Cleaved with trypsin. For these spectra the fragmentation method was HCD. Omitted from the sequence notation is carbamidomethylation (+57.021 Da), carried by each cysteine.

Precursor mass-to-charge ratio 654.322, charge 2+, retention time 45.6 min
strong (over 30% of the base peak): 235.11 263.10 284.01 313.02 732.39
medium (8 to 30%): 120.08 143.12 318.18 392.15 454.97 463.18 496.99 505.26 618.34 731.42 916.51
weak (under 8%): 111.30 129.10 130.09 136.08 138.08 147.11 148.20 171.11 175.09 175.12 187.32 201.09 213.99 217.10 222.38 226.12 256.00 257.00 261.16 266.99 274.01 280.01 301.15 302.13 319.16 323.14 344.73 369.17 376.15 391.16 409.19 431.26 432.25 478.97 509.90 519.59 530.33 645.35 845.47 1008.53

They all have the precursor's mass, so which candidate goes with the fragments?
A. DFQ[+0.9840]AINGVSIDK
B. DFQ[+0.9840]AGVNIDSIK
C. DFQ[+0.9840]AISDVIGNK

C

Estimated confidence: fairly confident, 90%
Assigned peaks:
235.11 → a2
263.10 → b2
732.39 → y7
318.18 → y3
120.08 → imm F
392.15 → b3
143.12 → int(IG-CO)
916.51 → y9
463.18 → b4
845.47 → y8
431.26 → y4
171.11 → int(IG)
530.33 → y5
645.35 → y6
129.10 → y1-H2O
302.13 → int(SDV)
261.16 → y2
301.15 → y3-NH3
130.09 → y1-NH3
201.09 → int(Q[+0.9840]A)
147.11 → y1